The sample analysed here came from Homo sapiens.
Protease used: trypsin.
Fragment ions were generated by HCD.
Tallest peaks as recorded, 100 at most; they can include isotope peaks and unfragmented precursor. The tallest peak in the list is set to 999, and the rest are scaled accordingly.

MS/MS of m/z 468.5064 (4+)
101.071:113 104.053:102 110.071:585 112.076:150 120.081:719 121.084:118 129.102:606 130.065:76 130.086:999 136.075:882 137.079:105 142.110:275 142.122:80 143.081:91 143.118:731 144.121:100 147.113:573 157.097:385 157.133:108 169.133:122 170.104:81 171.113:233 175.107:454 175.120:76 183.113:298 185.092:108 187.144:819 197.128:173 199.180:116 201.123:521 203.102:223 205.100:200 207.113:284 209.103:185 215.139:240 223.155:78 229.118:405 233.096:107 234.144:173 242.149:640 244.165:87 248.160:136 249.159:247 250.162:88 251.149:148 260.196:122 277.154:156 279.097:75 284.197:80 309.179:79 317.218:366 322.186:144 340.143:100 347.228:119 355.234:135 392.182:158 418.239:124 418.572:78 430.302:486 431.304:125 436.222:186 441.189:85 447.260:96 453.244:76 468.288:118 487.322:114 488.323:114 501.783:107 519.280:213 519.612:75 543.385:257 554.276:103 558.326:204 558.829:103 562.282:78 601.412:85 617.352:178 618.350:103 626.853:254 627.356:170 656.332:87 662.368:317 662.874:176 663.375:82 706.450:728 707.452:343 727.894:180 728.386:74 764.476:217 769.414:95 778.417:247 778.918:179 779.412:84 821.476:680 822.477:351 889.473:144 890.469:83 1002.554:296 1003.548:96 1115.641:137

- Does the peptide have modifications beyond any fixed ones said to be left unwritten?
  None.

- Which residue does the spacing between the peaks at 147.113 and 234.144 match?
  The spacing comes out at 87.031. That corresponds to serine (S), residue mass 87.032.

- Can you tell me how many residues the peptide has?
  17 residues long.

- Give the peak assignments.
  y(1) 147.113; y(2) 234.144; y(3) 347.228; y(8) 889.473; y(9) 1002.554; y(9)²⁺ 501.783; y(10) 1115.641; y(10)²⁺ 558.326; y(11)²⁺ 626.853; y(11)³⁺ 418.239; y(12)²⁺ 662.368; y(13)²⁺ 727.894; y(14)²⁺ 778.417; y(14)³⁺ 519.280; b(2) 203.102; y(1)-H2O 129.102; y(1)-NH3 130.086; y(14)-H2O²⁺ 769.414; b(2)-H2O 185.092; a(2) 175.107; int. AHL 322.186; int. MAH 340.143; int. TMAH 441.189; imm M 104.053; imm H 110.071; y(11)³⁺ 13C 418.572; y(14)³⁺ 13C 519.612; y(10)²⁺ 13C 558.829; y(11)²⁺ 13C 627.356; y(12)²⁺ 13C 662.874; y(12)²⁺ 13C2 663.375; y(14)²⁺ 13C 778.918; y(8) 13C 890.469

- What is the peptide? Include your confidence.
  TTITMAHLLAAREDLSK, 99%

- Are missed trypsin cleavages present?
  1 missed, following R12.